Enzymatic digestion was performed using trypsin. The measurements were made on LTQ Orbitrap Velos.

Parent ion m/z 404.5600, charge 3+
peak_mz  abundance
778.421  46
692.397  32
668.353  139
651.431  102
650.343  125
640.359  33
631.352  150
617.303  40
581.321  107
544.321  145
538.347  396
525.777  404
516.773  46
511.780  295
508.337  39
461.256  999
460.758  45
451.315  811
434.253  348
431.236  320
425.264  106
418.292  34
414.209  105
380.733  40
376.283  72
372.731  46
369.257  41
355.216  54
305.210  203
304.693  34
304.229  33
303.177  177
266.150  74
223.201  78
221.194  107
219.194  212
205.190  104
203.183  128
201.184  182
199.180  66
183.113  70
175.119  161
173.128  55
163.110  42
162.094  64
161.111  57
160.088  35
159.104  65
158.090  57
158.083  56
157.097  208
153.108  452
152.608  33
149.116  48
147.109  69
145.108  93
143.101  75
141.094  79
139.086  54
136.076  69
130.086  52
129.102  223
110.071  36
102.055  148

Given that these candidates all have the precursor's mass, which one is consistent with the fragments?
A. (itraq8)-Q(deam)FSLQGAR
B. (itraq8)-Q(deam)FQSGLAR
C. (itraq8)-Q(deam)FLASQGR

The peptide is (itraq8)-Q(deam)FSLQGAR (A).

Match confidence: very high
What each peak is: 434.253 (b1), 431.236 (y4), 305.210 (intact tag), 303.177 (y3), 175.119 (y1), 631.352 (y6), 544.321 (y5), 668.353 (b3), 650.343 (b3-H2O), 581.321 (b2), 414.209 (y4-NH3), 158.090 (y1-NH3), 778.421 (y7), 640.359 (a3)